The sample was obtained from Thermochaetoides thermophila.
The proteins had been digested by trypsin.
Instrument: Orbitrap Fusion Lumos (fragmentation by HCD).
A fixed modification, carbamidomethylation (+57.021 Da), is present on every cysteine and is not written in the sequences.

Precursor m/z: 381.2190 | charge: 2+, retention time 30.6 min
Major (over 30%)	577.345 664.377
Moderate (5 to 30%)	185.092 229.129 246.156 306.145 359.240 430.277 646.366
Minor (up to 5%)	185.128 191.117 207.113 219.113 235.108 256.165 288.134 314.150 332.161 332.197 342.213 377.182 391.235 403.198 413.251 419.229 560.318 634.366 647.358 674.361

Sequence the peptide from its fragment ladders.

Charge 2+ and m/z 381.2190 put the neutral mass of the precursor at 760.423 Da.

y series, read from the C-terminus, beginning at water plus a proton (19.018):
y2 246.156: +227.138 = a gap that may be A + R, or L/I + N, or Q + V (this step gives no order)
y3 359.240: +113.084 = L/I
y4 430.277: +71.037 = A
y5 577.345: +147.068 = F
y6 664.377: +87.032 = S
Spacing between the final y ion and MH+: 97.05 = P

From a start of one proton (1.007), the b ions read from the N-terminal end:
b2 185.092: +184.085 = a gap that may be P + S (this step gives no order)
b3 332.161: +147.069 = F
b4 403.198: +71.037 = A
Interval from the last b ion to the full peptide (MH+ less H2O): 340.22 = residues left unassigned

From these steps alone: PSFAL<gap 227.138>. I and L are not distinguished.

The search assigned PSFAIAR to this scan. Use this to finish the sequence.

AR accounts for the 227.138 gap (calc. 227.138).
Calculated mass 760.423 Da; observed 760.423 Da.

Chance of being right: 99%
What each peak is: b2+ = 185.092, internal-AI = 185.128, internal-FA-CO = 191.117, internal-SF-CO = 207.113, internal-FA = 219.113, y2-NH3+ = 229.129, internal-SF = 235.108, y2+ = 246.156, internal-AIA = 256.165, internal-SFA-H2O = 288.134, internal-SFA = 306.145, b3-H2O+ = 314.150, b3+ = 332.161, internal-FAI = 332.197, y3-NH3+ = 342.213, y3+ = 359.240, b4+ = 403.198, y4-NH3+ = 413.251, internal-SFAI = 419.229, y4+ = 430.277, y5-NH3+ = 560.318, y5+ = 577.345, y6-H2O+ = 646.366, y6+ = 664.377